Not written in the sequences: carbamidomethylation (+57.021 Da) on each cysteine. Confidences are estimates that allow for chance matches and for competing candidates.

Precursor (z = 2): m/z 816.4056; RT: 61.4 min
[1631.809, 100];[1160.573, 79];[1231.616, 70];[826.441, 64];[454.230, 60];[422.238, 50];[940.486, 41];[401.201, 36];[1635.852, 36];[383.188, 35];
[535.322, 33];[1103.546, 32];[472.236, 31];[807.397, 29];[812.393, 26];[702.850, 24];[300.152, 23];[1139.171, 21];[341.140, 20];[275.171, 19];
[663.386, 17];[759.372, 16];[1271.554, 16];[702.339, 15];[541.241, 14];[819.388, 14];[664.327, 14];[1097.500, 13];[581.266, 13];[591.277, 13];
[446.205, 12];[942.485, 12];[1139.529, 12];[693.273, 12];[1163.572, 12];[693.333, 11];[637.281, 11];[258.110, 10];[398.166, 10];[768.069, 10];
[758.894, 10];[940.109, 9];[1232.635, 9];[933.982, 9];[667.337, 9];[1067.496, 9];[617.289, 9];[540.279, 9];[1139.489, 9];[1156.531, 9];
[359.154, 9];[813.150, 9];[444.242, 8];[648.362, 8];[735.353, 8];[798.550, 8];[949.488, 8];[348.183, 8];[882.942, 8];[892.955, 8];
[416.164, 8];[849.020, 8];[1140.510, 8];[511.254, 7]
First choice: IDATAGYNYQLFQK, uncertain, 50% / LDATAGYNYQLFQK, uncertain, 50%
The I/L forms fit the peaks equally well.
Neutral mass: 1630.797 Da
Interpreted peaks (best match): y(2) = 275.17, b(3) = 300.15, internal DATA = 359.15, b(4)-H2O = 383.19, b(4) = 401.20, y(3) = 422.24, a(5) = 444.24, b(5)-H2O = 454.23, b(5) = 472.24, b(6)-H2O = 511.25, y(4) = 535.32, y(5) = 663.39, y(12)-H2O++ = 693.33, y(12)++ = 702.34, prec-H2O++ = 807.40, y(6) = 826.44, y(7) = 940.49, b(10) = 1097.50, y(8) = 1103.55, y(9) = 1160.57, y(10) = 1231.62, prec = 1631.81

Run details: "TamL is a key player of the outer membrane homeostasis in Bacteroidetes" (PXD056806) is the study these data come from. Species: Flavobacterium johnsoniae. The sample: medium: CYE medium. The proteins were cleaved with trypsin. Instrument: timsTOF Pro.